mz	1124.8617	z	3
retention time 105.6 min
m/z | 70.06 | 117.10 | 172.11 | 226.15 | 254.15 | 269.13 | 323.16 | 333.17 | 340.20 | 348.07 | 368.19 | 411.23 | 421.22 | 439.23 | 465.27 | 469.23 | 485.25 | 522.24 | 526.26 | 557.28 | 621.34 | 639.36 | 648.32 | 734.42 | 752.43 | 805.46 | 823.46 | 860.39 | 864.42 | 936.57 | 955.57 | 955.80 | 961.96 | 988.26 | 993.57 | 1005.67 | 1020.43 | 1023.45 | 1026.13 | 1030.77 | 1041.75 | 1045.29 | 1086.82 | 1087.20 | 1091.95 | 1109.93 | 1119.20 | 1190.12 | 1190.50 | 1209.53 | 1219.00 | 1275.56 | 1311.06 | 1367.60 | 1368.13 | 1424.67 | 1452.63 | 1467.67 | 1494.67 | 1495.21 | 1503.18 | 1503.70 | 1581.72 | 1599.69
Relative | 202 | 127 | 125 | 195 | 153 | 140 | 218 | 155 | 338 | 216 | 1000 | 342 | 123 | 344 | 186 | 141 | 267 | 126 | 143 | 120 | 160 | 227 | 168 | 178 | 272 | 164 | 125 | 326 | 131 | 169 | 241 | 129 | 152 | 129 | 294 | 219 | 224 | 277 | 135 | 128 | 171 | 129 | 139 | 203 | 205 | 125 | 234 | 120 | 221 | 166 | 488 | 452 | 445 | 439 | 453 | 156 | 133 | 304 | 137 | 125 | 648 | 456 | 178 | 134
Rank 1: GGPGVASILAIGTANPDNFFNQADYPDYYFR + a sodium ion in place of a proton (+21.982 Da) (site open) (0.40)
Annotated peaks: 70.06 is imm P, 254.15 is int. PGV, 269.13 is b4, 340.20 is a5, 368.19 is b5, 411.23 is a6, 421.22 is b6-18, 439.23 is b6, 485.25 is y3, 526.26 is b7, 621.34 is b8-18, 639.36 is b8, 648.32 is y4, 734.42 is b9-18, 752.43 is b9, 805.46 is b10-18, 823.46 is b10, 860.39 is y6, 936.57 is b11, 993.57 is b12, 1023.45 is y7, 1119.20 is precursor-17^3, 1190.50 is y19^2, 1209.53 is y9, 1219.00 is y20^2, 1275.56 is y21^2, 1311.06 is y22^2, 1367.60 is y23^2, 1467.67 is y25^2, 1494.67 is y26-17^2, 1503.18 is y26^2

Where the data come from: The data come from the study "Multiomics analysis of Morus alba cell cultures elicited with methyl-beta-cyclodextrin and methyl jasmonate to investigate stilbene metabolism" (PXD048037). The material is from Morus alba. Experimental condition: material: suspension culture cells; extract: total protein, phenol extraction, tryptic digest. Protease for the digest: trypsin. The mass spectrometer used was 6550 iFunnel Q-TOF LC/MS, with CID as the fragmentation method.